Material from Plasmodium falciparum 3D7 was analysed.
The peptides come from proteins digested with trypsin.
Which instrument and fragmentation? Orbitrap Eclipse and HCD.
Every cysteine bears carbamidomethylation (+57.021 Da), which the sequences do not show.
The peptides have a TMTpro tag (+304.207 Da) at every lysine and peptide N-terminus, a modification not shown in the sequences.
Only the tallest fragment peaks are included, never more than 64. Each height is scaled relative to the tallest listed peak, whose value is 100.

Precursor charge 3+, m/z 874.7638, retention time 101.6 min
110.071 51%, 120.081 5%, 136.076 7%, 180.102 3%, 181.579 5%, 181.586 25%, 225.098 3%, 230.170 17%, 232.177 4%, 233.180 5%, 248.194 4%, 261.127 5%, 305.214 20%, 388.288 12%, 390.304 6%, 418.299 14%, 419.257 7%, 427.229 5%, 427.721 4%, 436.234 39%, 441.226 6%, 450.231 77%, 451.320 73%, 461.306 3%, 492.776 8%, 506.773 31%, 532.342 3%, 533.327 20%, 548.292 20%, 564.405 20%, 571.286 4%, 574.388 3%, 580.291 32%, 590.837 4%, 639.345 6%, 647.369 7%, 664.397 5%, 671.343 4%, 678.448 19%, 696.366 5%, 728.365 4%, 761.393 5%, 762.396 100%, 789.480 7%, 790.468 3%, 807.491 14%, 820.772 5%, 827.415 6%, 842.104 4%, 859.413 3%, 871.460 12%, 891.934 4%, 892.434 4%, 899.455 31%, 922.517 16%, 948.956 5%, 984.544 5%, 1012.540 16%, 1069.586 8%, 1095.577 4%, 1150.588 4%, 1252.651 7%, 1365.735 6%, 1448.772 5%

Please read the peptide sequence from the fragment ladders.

Precursor m/z 874.7638 at 3+ works out to 2621.270 Da neutral mass.

Here is the y series, read from the C-terminus and starting from water plus a proton (19.018):
y1 451.320: +432.302 = K(+304.21)
y2 564.405: +113.085 = L/I
y3 678.448: +114.043 = N
y4 807.491: +129.043 = E
y5 922.517: +115.026 = D
y6 1069.586: +147.069 = F
Gap from the last y ion to MH+: 1552.69 = an unresolved gap

b series | from N-terminus | start H+ (1.007):
b1 418.299: +417.292 = L/I with the terminal +304.21
b2 533.327: +115.028 = D
b3 647.369: +114.042 = N
b4 762.396: +115.027 = D
b5 899.455: +137.059 = H
b6 1012.540: +113.085 = L/I

b 1012.540 plus y 1069.586 differs from the neutral mass plus two protons by 541.16 = an unresolved gap

Reading, N- to C-terminus: LDNDHL<gap 541.16>FDENLK (unresolved stretches are given as masses). I and L are not distinguished.

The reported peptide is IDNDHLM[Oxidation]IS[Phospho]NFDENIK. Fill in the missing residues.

Gap 541.16 -> M[Oxidation]IS[Phospho]N (541.161)
Whole peptide: calculated 2621.269 Da, measured 2621.270.

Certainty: high
Fragment annotation: 451.320: y1 | 564.405: y2 | 678.448: y3 | 807.491: y4 | 922.517: y5 | 1069.586: y6 | 418.299: b1 | 533.327: b2 | 647.369: b3 | 762.396: b4 | 899.455: b5 | 450.231: b5^2 | 1012.540: b6 | 506.773: b6^2 | 580.291: b7^2 | 789.480: y4-18 | 790.468: y4-17 | 1252.651: y8-98 | 1365.735: y9-98 | 441.226: b5-18^2 | 1095.577: b7-64 | 571.286: b7-18^2 | 671.343: b9-98^2 | 728.365: b10-98^2 | 859.413: b12-98^2 | 390.304: a1 | 871.460: a5 | 984.544: a6 | 842.104: prec-98^3 | 261.127: int(LM[Oxidation]) | 110.071: H immonium | 120.081: F immonium | 305.214: cleaved tag